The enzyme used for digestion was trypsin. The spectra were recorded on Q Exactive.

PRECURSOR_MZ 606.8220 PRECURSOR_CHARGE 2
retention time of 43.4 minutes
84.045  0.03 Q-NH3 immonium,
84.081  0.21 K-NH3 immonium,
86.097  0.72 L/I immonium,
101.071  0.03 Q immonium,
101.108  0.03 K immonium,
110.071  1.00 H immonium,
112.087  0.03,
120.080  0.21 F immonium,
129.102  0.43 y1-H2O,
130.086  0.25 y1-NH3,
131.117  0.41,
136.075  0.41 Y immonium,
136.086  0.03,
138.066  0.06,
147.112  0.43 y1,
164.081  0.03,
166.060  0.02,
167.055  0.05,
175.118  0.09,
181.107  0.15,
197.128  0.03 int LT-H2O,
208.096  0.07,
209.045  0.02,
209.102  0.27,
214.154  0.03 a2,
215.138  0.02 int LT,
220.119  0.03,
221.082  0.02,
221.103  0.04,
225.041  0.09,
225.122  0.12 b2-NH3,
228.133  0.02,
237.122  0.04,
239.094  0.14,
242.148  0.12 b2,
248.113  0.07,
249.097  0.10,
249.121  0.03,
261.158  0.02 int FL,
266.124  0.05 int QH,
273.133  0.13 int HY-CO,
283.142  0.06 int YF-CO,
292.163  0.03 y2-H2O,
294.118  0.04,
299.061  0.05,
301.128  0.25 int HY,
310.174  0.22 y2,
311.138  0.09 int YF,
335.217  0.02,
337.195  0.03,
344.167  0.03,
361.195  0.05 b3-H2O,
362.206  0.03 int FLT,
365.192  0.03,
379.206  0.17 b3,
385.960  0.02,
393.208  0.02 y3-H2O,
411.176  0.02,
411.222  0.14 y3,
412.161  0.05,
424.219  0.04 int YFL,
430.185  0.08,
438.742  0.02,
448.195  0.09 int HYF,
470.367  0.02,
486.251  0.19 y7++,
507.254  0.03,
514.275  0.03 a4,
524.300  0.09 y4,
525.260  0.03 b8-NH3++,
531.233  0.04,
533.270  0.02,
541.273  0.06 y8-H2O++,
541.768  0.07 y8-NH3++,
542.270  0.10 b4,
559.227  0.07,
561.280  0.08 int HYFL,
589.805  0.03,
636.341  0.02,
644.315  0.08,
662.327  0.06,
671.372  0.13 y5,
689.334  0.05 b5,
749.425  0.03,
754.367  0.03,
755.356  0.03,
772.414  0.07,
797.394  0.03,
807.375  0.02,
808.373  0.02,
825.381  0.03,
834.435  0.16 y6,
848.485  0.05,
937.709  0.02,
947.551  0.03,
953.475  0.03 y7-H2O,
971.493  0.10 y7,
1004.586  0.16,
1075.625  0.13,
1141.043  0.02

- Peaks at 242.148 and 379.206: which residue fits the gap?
  The spacing of 137.058 matches histidine (H), whose residue mass is 137.059.

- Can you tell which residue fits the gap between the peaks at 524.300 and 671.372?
  A difference of 147.072 is observed; it matches phenylalanine (F), residue mass 147.068.

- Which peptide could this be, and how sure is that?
  LQHYFLTYK [confident, 99%]